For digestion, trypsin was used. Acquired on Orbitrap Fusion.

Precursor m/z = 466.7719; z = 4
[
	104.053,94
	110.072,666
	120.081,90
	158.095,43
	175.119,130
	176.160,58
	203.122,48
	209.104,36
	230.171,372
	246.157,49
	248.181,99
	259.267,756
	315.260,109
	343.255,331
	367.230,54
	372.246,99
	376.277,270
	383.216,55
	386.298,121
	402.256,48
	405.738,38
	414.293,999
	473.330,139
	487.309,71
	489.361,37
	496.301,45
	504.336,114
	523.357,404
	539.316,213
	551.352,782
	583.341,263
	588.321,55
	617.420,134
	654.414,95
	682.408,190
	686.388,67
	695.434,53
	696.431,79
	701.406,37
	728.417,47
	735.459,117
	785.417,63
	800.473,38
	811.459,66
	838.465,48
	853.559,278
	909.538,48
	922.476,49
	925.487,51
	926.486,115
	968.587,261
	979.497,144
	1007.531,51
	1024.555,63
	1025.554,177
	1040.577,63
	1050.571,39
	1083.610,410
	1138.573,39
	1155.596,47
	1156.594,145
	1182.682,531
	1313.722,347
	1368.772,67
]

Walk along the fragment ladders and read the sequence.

Neutral precursor mass: 1863.058 Da, from m/z 466.7719 at charge 4+.

y ladder, starting at 19.018 for water plus a proton, read from the C-terminus:
y1 175.119: +156.101 = R
y2 246.157: +71.038 = A
y3 383.216: +137.059 = H
y4 496.301: +113.085 = L/I
y5 853.559: +357.258 = K(+229.16)
y6 968.587: +115.028 = D
y7 1083.610: +115.023 = D
y8 1182.682: +99.072 = V
y9 1313.722: +131.040 = M
Remaining mass between the last y ion and MH+: 550.34 = residues left unassigned

b ladder, starting at 1.007 for a proton, read from the N-terminus:
b1 343.255: +342.248 = L/I with the terminal +229.16
b2 414.293: +71.038 = A
b3 551.352: +137.059 = H
b 1368.772: +817.420 = residues left unassigned

Sequence matched: [+229.1629]-LAHMVDDK[+229.1629]LHAR (theoretical mass 1863.055 Da). The masses do not tell L from I, so that choice is not read from the ladders.

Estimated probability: 99%
Ion assignments: imm(M) at 104.053 | imm(H) at 110.072 | y1-NH3 at 158.095 | y1 at 175.119 | int(AH) at 209.104 | tag ion at 230.171 | y2 at 246.157 | a1 at 315.260 | b1 at 343.255 | y3 at 383.216 | a2 at 386.298 | b2 at 414.293 | y4 at 496.301 | a3 at 523.357 | b3 at 551.352 | int(DDK[+229.1629]) at 588.321 | int(DDK[+229.1629]L) at 701.406 | y5 at 853.559 | y6 at 968.587 | y7 at 1083.610 | y8 at 1182.682 | y9 at 1313.722 | b8 at 1368.772